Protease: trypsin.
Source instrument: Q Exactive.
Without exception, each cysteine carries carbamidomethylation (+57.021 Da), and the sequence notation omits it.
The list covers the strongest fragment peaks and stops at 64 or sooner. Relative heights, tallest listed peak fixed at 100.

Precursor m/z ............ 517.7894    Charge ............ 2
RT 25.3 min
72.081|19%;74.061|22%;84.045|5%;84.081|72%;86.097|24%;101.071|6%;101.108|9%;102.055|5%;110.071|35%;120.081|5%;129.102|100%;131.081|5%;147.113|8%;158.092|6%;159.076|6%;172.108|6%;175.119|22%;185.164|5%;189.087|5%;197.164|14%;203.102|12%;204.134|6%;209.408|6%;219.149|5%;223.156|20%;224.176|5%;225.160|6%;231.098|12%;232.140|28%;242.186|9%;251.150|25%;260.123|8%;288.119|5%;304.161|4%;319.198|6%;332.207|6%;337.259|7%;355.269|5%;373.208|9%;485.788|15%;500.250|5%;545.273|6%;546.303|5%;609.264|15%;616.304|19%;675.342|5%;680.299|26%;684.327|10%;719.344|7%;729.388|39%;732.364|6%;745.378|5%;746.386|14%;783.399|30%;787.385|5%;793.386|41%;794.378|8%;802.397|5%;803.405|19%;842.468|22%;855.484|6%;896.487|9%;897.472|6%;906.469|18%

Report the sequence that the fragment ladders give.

Given a precursor m/z of 517.7894 and a charge of 2+, the neutral mass equals 1033.564 Da.

y series (read from the C-terminus; start 19.018, water plus a proton):
y1 175.119: +156.101 = R
y2 304.161: +129.042 = E
y ion 609.264: +305.103 = an open gap
y ion 680.299: +71.035 = A
y ion 793.386: +113.087 = L/I
y ion 906.469: +113.083 = L/I
Difference between MH+ and the last y ion: 128.10 = K

Beginning at a proton (1.007), read the b ions from the N-terminus:
b2 242.186: +241.179 = a mass that would fit K + L/I
b3 355.269: +113.083 = L/I

What the steps support is KLLA{305.103}ER; they leave the rest open. Any L could be I.

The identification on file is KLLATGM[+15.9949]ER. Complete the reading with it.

305.103 Da is TGM[+15.9949], whose residues add up to 305.105.
The peptide's calculated mass is 1033.559 Da.

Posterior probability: 0.99
Peak labels:
m/z 175.119: y1
m/z 304.161: y2
m/z 609.264: y5
m/z 680.299: y6
m/z 793.386: y7
m/z 906.469: y8
m/z 242.186: b2
m/z 355.269: b3
m/z 158.092: y1-NH3
m/z 616.304: y6-CH4SO
m/z 729.388: y7-CH4SO
m/z 842.468: y8-CH4SO
m/z 224.176: b2-H2O
m/z 225.160: b2-NH3
m/z 337.259: b3-H2O
m/z 101.108: a1
m/z 485.788: p-CH4SO++
m/z 74.061: Imm-T
m/z 84.045: Imm-E-H2O
m/z 84.081: Imm-K-NH3
m/z 86.097: Imm-L/I
m/z 102.055: Imm-E